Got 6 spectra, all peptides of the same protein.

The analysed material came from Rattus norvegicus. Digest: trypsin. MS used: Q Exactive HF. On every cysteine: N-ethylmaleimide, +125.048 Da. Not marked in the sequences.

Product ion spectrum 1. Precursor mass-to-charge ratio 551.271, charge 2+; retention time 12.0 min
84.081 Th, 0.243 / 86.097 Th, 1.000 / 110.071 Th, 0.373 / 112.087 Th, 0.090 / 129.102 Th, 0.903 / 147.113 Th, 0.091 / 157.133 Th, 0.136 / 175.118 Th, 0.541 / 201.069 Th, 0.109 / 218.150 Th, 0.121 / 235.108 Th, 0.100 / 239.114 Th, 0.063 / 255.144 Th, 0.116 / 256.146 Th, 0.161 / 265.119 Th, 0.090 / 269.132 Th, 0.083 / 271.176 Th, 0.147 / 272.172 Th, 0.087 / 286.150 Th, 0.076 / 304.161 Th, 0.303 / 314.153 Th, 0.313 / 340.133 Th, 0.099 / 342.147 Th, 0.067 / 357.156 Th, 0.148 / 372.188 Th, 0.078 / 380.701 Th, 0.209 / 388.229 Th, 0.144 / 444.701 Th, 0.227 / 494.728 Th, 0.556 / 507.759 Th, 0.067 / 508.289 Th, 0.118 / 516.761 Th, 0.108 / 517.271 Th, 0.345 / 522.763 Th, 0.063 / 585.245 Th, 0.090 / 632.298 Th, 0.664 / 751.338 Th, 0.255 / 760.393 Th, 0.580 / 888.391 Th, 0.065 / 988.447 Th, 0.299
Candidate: ICKDEVNR
Estimated confidence: 99%
Annotated peaks: 175.12 y1, 388.23 y3, 517.27 y4, 632.30 y5, 760.39 y6, 380.70 y6++, 988.45 y7, 494.73 y7++, 342.15 b2, 372.19 y6-NH3++, 314.15 a2, 357.16 int(CK), 84.08 imm. K-NH3, 86.10 imm. L/I, 112.09 imm. R-NH3

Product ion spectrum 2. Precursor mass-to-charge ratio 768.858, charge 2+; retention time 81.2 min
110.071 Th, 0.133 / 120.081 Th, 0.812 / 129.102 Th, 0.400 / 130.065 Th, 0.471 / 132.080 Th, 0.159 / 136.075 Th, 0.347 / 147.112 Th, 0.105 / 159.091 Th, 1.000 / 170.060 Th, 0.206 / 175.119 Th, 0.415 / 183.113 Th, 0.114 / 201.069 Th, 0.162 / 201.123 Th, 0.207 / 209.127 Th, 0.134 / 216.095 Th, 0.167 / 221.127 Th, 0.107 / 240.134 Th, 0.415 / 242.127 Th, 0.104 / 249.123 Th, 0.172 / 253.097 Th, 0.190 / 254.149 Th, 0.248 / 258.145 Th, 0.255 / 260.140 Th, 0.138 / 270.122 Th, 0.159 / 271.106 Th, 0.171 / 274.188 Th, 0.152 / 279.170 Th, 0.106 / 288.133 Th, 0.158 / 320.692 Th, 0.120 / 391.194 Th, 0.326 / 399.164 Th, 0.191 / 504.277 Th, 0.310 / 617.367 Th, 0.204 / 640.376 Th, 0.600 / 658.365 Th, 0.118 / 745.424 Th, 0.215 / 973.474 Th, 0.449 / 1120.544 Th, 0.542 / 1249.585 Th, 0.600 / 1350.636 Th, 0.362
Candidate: WTEFCQLLSER
Estimated confidence: 99%
Annotated peaks: 175.12 y1, 391.19 y3, 504.28 y4, 617.37 y5, 745.42 y6, 973.47 y7, 1120.54 y8, 1249.59 y9, 1350.64 y10, 288.13 b2, 270.12 b2-H2O, 399.16 b3-H2O, 260.14 a2, 183.11 int(LS-H2O), 201.12 int(LS), 120.08 imm. F, 159.09 imm. W

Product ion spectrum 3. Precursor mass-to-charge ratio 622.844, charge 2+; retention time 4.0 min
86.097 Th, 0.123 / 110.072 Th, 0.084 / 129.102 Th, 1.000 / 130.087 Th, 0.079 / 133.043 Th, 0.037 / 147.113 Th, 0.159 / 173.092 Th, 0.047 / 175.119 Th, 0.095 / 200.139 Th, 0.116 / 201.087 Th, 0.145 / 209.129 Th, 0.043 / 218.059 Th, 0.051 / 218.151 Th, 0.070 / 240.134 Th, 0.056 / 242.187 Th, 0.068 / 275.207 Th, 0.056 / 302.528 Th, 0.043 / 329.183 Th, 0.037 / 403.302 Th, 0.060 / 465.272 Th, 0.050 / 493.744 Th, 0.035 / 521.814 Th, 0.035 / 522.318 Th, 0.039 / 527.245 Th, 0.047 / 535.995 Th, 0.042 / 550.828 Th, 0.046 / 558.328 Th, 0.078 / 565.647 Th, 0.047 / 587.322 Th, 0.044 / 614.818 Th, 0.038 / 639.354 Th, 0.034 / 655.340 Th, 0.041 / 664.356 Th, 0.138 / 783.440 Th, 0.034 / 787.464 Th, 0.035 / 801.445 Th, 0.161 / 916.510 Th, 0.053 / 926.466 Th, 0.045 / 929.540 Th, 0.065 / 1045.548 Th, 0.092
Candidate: AKEEALQKEAK
Estimated confidence: 99%
Annotated peaks: 147.11 y1, 218.15 y2, 787.46 y7, 916.51 y8, 1045.55 y9, 587.32 y10++, 200.14 b2, 329.18 b3, 129.10 y1-H2O, 130.09 y1-NH3, 86.10 imm. L/I

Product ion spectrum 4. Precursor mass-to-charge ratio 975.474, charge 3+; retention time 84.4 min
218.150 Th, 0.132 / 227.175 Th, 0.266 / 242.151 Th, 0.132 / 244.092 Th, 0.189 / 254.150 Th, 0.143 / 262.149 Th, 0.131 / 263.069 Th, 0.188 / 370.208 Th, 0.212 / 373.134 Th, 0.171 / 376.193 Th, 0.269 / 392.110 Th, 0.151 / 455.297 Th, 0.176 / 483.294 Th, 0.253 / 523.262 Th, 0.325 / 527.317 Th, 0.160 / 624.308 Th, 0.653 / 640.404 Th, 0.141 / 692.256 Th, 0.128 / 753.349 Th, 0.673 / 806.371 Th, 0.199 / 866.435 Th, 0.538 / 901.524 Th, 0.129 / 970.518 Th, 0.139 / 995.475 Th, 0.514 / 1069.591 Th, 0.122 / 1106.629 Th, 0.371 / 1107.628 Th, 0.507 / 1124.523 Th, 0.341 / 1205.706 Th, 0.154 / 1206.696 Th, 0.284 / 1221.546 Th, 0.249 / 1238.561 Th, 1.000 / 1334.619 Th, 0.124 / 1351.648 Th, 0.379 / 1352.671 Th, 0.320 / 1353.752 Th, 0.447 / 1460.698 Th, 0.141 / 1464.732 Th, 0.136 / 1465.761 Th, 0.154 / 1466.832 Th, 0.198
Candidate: LLAQTLTDGGVM[Oxidation]DELINEELETFNSR
Estimated confidence: 99%
Annotated peaks: 262.15 y2, 376.19 y3, 523.26 y4, 624.31 y5, 753.35 y6, 866.44 y7, 995.48 y8, 1124.52 y9, 1238.56 y10, 1351.65 y11, 1464.73 y12, 227.18 b2, 527.32 b5, 640.40 b6, 970.52 b10, 1069.59 b11, 1460.70 b14, 1221.55 y10-NH3, 1334.62 y11-NH3, 244.09 int(NE), 263.07 int(M[Oxidation]D), 373.13 int(NEE), 392.11 int(M[Oxidation]DE)

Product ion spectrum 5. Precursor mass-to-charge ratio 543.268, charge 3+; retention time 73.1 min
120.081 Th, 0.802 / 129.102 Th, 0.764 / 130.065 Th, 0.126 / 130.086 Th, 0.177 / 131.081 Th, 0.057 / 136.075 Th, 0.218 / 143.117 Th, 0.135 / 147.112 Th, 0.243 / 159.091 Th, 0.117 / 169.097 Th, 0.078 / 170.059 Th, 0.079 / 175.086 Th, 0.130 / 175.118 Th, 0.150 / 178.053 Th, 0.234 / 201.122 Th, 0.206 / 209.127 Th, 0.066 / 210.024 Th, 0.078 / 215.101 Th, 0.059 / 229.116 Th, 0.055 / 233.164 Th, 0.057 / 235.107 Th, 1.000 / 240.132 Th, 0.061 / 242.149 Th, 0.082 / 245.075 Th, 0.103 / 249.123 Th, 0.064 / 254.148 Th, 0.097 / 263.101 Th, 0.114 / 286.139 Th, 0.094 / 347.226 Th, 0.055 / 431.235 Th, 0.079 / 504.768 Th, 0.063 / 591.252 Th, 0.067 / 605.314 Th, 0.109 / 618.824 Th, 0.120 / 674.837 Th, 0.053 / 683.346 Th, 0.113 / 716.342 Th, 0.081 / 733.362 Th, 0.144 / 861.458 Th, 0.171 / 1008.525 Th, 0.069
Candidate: DFEDLFKQEESLK
Estimated confidence: 99%
Annotated peaks: 147.11 y1, 347.23 y3, 605.31 y5, 733.36 y6, 861.46 y7, 431.24 y7++, 1008.53 y8, 504.77 y8++, 618.82 y10++, 683.35 y11++, 263.10 b2, 129.10 y1-H2O, 130.09 y1-NH3, 716.34 y6-NH3, 674.84 y11-NH3++, 235.11 a2, 201.12 int(SL), 229.12 int(DL), 245.08 int(ED), 120.08 imm. F

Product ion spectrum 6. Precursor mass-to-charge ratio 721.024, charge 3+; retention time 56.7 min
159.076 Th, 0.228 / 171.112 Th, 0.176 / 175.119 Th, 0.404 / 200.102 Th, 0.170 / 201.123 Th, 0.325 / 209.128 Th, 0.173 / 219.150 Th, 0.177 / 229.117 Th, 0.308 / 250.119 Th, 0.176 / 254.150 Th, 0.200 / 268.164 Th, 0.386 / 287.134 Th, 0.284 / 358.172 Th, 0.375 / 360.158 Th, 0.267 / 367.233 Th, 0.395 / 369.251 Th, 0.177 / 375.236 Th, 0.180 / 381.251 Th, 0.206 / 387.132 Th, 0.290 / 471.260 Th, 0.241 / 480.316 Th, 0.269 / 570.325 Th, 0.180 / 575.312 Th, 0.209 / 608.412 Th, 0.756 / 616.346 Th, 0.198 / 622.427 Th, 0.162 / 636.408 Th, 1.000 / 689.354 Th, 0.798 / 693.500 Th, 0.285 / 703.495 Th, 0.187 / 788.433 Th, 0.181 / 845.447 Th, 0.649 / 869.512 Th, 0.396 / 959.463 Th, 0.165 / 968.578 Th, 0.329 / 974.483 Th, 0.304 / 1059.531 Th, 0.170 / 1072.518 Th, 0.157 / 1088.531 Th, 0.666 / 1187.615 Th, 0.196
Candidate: SAQALVEQM[Oxidation]VNEGVNAESIR
Estimated confidence: 99%
Annotated peaks: 175.12 y1, 375.24 y3, 575.31 y5, 689.35 y6, 788.43 y7, 845.45 y8, 974.48 y9, 1088.53 y10, 1187.62 y11, 159.08 b2, 287.13 b3, 358.17 b4, 471.26 b5, 570.33 b6

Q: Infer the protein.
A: Dystrophin (Dmd, P11530).